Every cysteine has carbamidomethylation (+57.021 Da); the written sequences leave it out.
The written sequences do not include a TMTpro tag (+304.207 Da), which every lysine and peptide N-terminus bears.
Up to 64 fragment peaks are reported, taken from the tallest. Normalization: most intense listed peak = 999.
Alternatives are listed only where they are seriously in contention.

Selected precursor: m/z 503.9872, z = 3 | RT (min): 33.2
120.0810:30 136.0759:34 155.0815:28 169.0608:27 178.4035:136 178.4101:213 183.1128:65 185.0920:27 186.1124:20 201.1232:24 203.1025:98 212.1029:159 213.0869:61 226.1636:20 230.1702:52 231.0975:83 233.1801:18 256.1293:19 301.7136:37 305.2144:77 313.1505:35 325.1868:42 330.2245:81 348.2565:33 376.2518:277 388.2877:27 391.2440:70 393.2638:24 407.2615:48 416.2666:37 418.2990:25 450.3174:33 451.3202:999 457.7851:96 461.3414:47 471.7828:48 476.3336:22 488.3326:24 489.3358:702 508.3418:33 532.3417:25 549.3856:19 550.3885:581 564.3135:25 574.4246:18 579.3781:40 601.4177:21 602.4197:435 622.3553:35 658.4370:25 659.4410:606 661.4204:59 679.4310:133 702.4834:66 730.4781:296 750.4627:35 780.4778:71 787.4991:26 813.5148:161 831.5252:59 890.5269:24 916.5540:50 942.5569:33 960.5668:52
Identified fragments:
y1 +K	451.3202
y1²⁺	226.1636
y2 +V	550.3885
y3 +E	679.4310
y4 +T	780.4778
b1 +A	376.2518
b2 +I	489.3358
b3 +L	602.4197
b4 +G	659.4410
b5 +A	730.4781
b6 +T	831.5252
b7 +E	960.5668
y3-H2O	661.4204
y6-H2O	890.5269
b6-H2O	813.5148
b7-H2O	942.5569
a1	348.2565
a2	461.3414
a3	574.4246
a5	702.4834
internal TE-CO	203.1025
internal TE-H2O	213.0869
internal TE	231.0975
tag ion	305.2144
Leading candidate: AILGATEVK 99%
PTMs: only the fixed ones; Formula: C56[13C]14H122N12[15N]4O19; Calculated mass: 1508.9423 Da; Precursor mass error: -1.7 ppm; Bonds covered: 8 of 8; Species: Homo sapiens

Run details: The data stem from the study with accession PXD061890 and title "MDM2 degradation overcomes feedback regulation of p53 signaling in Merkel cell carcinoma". Organism: Homo sapiens. Proteins were digested with trypsin. Tandem mass spectra were obtained on Orbitrap Fusion Lumos by means of HCD fragmentation.